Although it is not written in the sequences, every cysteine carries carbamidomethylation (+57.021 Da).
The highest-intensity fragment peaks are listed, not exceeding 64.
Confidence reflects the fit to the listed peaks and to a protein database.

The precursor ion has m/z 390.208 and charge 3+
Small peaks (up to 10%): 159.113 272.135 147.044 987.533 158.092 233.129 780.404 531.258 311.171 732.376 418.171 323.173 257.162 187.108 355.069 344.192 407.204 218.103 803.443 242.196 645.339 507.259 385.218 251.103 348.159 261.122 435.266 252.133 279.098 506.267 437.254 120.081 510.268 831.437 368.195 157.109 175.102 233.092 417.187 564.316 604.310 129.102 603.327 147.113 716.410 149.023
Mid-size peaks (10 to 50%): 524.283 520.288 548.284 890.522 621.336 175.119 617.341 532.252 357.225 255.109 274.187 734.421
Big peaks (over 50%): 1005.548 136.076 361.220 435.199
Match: YDRLPYSVR - near certain
Modifications: none
Formula: C53H81N15O15
Monoisotopic mass: 1167.6037 Da
Share of listed intensity explained: 88%
Fragment ions: immonium Y (136.08), y1-H2O (157.11), y1-NH3 (158.09), SV-CO internal (159.11), y1 (175.12), SV internal (187.11), b3++ (218.10), PY-CO internal (233.13), a2 (251.10), y2-NH3 (257.16), PY internal (261.12), DR internal (272.14), y2 (274.19), b2 (279.10), y5++ (311.17), b5++ (323.17), y3-NH3 (344.19), PYS internal (348.16), y3 (361.22), DRL internal (385.22), a3 (407.20), b3-H2O (417.19), b3-NH3 (418.17), b3 (435.20), y7-NH3++ (437.25), y4-H2O (506.27), y4-NH3 (507.26), a4 (520.29), y4 (524.28), b4-NH3 (531.26), b4 (548.28), y5-H2O (603.33), y5-NH3 (604.31), a5 (617.34), y5 (621.34), b5 (645.34), y6-H2O (716.41), y6 (734.42), y7 (890.52), y8-H2O (987.53), y8 (1005.55)

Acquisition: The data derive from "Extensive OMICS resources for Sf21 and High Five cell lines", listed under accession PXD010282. The study covers Spodoptera frugiperda and Trichoplusia ni. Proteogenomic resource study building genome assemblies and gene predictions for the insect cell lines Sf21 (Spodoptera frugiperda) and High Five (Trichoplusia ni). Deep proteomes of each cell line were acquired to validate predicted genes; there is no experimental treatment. Conditions of this sample: strain: High Five; material: cells; extract: tryptic peptides, high pH reversed-phase prefractionated; method: MaxQuant Andromeda peak list, HCD FTMS. The protease used was trypsin. Fragment m/z values are singly charged equivalents where a charge could be assigned, and as recorded otherwise.